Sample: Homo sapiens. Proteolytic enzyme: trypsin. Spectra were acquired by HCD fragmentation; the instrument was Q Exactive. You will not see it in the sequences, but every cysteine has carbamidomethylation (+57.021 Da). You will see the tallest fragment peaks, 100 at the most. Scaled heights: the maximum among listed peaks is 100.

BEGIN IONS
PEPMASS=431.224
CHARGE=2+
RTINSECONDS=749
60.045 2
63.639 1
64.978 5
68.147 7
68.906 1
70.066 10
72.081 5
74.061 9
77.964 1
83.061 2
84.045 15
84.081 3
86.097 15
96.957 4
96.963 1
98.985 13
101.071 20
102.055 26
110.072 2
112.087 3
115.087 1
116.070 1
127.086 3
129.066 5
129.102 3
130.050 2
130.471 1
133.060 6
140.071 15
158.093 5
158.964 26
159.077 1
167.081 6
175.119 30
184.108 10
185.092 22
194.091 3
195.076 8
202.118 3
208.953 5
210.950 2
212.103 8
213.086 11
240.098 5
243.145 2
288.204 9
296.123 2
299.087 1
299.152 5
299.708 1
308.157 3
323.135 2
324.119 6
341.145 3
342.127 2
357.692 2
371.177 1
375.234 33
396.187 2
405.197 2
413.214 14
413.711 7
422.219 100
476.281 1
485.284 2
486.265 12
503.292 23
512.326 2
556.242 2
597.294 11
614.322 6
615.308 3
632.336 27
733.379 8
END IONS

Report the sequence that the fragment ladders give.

Precursor m/z 431.224, charge 2+, neutral mass 860.433 Da.

Stepping through the y ions from the C-terminus, beginning from water plus a proton (19.018):
y1 175.119: +156.101 = R
y2 288.204: +113.085 = L/I
y3 375.234: +87.030 = S
y4 503.292: +128.058 = Q
y5 632.336: +129.044 = E
y6 733.379: +101.043 = T
Delta mass, final y ion to intact peptide (MH+): 128.06 = Q

The spectrum is assigned to QTEQSLR, calculated mass 860.435 Da. Note that the steps do not separate L from I.

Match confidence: very high
Interpreted peaks:
y1: 175.119
y2: 288.204
y3: 375.234
y4: 503.292
y5: 632.336
y6: 733.379
y1-NH3: 158.093
y4-H2O: 485.284
y4-NH3: 486.265
y4-H2O++: 243.145
y5-H2O: 614.322
y5-NH3: 615.308
y5-NH3++: 308.157
b2-H2O: 212.103
b2-NH3: 213.086
b3-H2O: 341.145
b3-NH3: 342.127
a1: 101.071
a2: 202.118
parent-H2O++: 422.219
immonium S: 60.045
immonium T: 74.061
immonium E-H2O: 84.045
immonium L/I: 86.097
immonium E: 102.055
immonium R-NH3: 112.087